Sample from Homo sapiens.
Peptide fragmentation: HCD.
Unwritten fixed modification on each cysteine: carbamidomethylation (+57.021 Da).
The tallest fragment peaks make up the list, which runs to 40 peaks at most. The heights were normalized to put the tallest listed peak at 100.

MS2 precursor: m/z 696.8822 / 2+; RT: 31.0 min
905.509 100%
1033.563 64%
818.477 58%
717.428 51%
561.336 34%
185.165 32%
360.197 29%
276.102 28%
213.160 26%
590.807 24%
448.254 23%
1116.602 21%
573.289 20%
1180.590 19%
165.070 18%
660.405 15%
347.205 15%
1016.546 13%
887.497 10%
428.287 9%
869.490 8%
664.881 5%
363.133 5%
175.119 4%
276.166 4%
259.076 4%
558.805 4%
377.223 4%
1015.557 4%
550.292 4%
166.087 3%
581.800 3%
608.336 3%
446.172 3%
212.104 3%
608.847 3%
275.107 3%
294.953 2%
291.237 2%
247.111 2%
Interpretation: LVM[Oxidation]QSTGVLTATR
Conf.: 99%
Modified residues: oxidation on M3
Calculated monoisotopic mass: 1391.7443 Da
Mass error: +4.0 ppm
Matched intensity: 84%
Protein's organism: Homo sapiens
Residues whose order the peaks leave open: L1-V2
What each peak is: 175.119 (y1), 185.165 (a2), 213.160 (b2), 247.111 (int. VM[Oxidation]), 276.102 (int. M[Oxidation]Q), 276.166 (y2), 347.205 (y3), 360.197 (b3), 363.133 (int. M[Oxidation]QS), 448.254 (y4), 558.805 (y11-CH4SO++), 561.336 (y5), 581.800 (y11-H2O++), 590.807 (y11++), 660.405 (y6), 664.881 (prec-CH4SO++), 717.428 (y7), 818.477 (y8), 887.497 (y9-H2O), 905.509 (y9), 1015.557 (y10-H2O), 1016.546 (y10-NH3), 1033.563 (y10), 1116.602 (y11-CH4SO)